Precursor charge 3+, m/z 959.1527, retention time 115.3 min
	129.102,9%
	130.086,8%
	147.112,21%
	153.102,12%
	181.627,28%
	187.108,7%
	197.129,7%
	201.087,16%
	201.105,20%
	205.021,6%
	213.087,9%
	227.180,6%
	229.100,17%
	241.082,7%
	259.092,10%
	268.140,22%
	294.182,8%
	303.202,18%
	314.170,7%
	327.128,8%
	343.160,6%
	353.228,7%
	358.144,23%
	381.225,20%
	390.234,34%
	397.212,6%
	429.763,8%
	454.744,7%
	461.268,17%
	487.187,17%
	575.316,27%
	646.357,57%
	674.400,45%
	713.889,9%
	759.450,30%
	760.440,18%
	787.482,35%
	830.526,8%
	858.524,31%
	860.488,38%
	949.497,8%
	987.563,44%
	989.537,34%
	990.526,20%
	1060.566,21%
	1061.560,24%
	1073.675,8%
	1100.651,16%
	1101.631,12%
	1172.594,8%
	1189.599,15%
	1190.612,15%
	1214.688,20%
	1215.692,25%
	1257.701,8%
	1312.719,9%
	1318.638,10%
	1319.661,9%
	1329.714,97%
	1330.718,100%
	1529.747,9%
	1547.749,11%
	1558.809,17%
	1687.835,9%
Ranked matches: {"[Gln->pyro-Glu]-QRIPPVLAELNDPMEEAETIANASGVK": "99%"}
Elemental formula: C124H203N33O43S
Precursor mass error: -2.5 ppm
Bond coverage: 21 of 26
Order not fixed by the main ion series: Q1-R2, P4-V6, T19-I20, G25-V26
Fragment annotation:
* 129.102 = y(1)-H2O
* 130.086 = y(1)-NH3
* 147.112 = y(1)
* 187.108 = y(4)-NH3^2+
* 197.129 = internal PV
* 201.087 = internal AE
* 201.105 = internal PM-CO
* 213.087 = internal DP
* 229.100 = internal PM
* 241.082 = internal EE-H2O
* 259.092 = internal EE
* 268.140 = b(2)
* 294.182 = internal PPV
* 303.202 = y(3)
* 314.170 = internal LAE
* 327.128 = internal NDP
* 343.160 = internal LND
* 353.228 = a(3)
* 358.144 = internal PME
* 381.225 = b(3)
* 390.234 = y(4)
* 429.763 = b(8)^2+
* 461.268 = y(5)
* 487.187 = internal PMEE
* 575.316 = y(6)
* 646.357 = y(7)
* 674.400 = b(6)
* 713.889 = b(13)^2+
* 787.482 = b(7)
* 830.526 = a(8)
* 858.524 = b(8)
* 860.488 = y(9)
* 987.563 = b(9)
* 989.537 = y(10)
* 1060.566 = y(11)
* 1061.560 = y(11) isotope
* 1100.651 = b(10)
* 1172.594 = y(12)-NH3
* 1189.599 = y(12)
* 1190.612 = y(12) isotope
* 1214.688 = b(11)
* 1215.692 = b(11) isotope
* 1318.638 = y(13)
* 1329.714 = b(12)
* 1330.718 = b(12) isotope

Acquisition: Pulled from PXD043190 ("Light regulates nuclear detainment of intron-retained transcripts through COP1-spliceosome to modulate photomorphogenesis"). The sample originates from Arabidopsis thaliana. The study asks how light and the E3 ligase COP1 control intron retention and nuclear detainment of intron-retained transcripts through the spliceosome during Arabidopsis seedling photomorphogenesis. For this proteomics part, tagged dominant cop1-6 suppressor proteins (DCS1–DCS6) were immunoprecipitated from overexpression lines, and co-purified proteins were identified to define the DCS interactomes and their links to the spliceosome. Recorded for this sample: genotype: DCS2 overexpression (YFP tag); treatment: immunoprecipitation bait DCS2 (YFP tag). Proteins were subjected to digestion with trypsin. Tandem mass spectra were obtained on Orbitrap Fusion by means of HCD fragmentation.